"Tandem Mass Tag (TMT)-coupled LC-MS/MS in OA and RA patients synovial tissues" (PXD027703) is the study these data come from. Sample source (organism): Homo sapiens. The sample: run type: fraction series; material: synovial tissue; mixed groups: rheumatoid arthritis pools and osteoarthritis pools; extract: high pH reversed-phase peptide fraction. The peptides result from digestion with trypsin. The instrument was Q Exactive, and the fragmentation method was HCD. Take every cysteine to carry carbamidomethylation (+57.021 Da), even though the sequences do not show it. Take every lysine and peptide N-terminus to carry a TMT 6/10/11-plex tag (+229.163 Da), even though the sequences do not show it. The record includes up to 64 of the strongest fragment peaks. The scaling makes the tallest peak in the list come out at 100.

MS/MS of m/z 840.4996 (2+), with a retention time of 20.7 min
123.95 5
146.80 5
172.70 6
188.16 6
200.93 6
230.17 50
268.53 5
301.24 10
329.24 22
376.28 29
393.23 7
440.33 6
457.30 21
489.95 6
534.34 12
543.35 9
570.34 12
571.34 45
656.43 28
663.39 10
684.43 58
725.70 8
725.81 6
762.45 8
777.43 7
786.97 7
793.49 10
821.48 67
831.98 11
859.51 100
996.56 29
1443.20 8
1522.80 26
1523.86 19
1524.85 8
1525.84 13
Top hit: VQNIHPVESAK
Assignment confidence: 99%
Modifications: only the fixed ones; Chemical formula: C69[13C]8H128N18[15N]2O21; Explained intensity: 76%; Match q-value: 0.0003
Peak assignments: 230.17 -> cleaved tag | 301.24 -> a1 | 329.24 -> b1 | 376.28 -> y1 | 457.30 -> b2 | 534.34 -> y3 | 543.35 -> a3 | 571.34 -> b3 | 656.43 -> a4 | 663.39 -> y4 | 684.43 -> b4 | 762.45 -> y5 | 793.49 -> a5 | 821.48 -> b5 | 831.98 -> p-NH3 2+ | 859.51 -> y6 | 996.56 -> y7